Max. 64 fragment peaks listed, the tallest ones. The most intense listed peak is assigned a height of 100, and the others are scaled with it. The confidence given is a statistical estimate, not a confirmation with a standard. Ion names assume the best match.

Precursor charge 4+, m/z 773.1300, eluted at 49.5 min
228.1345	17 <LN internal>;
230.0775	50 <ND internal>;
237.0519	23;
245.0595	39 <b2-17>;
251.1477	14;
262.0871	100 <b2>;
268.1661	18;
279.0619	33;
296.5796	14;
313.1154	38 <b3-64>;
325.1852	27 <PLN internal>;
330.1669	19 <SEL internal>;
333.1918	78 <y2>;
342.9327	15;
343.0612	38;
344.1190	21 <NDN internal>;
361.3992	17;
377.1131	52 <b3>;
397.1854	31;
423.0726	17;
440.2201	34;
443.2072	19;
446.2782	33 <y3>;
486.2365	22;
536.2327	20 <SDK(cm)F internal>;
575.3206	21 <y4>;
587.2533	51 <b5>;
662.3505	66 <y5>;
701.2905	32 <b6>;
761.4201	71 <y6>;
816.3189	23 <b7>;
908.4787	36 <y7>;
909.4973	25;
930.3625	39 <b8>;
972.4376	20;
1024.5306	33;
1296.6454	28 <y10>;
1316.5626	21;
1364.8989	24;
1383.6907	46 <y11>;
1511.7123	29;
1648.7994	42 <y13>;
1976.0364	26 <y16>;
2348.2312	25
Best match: NM(ox)DPLNDNIATLLHQSSDK(cm)FVSELWK (70%)
Neutral mass: 3088.491 Da

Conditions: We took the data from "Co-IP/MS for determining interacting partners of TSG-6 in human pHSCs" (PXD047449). Material from Homo sapiens was analysed. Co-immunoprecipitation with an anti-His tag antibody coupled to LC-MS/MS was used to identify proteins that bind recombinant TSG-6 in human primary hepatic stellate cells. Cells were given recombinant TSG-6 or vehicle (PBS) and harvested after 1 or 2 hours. The sample: material: primary hepatic stellate cells; treatment: vehicle (PBS); time: 1 h; extract: anti-His tag co-immunoprecipitation. Proteolytic enzyme: trypsin. Mass spectrometer Orbitrap Fusion, fragmentation HCD.